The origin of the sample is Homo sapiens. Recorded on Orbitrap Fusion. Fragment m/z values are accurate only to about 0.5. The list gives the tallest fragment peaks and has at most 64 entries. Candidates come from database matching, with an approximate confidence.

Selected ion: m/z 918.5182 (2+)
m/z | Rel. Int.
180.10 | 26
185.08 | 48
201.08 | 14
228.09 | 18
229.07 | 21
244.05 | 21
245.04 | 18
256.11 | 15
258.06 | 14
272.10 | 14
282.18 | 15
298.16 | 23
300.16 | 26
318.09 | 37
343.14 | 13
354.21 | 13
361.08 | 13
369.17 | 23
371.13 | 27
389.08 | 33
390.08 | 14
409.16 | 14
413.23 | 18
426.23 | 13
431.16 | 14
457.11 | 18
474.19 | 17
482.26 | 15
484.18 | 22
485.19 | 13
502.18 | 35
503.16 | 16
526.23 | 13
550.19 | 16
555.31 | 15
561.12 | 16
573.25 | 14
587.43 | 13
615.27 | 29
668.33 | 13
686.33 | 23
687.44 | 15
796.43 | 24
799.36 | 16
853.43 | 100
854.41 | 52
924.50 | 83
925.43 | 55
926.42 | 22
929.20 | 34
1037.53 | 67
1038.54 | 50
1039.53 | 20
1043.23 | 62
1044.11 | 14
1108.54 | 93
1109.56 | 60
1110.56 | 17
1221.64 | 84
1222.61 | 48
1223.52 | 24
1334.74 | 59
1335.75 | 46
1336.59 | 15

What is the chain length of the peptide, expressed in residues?
It contains 18 residues.

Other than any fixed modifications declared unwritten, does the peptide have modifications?
Yes. On the peptide: a heavy SILAC label on R18.

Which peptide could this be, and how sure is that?
MADAIILAIAGGQELLAR[+10.0083] 99%

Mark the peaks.
- y1, 185.08
- y2, 256.11
- y3, 369.17
- y4, 482.26
- y7, 796.43
- y8, 853.43
- y9, 924.50
- y10, 1037.53
- y11, 1108.54
- y12, 1221.64
- y13, 1334.74
- b3, 318.09
- b4, 389.08
- b5, 502.18
- b6, 615.27
- b8, 799.36
- b4-H2O, 371.13
- b5-H2O, 484.18
- a4, 361.08
- a5, 474.19
- b5 isotope, 503.16
- y8 isotope, 854.41
- y9 isotope, 925.43
- y10 isotope, 1038.54
- y11 isotope, 1109.56
- y12 isotope, 1222.61
- y13 isotope, 1335.75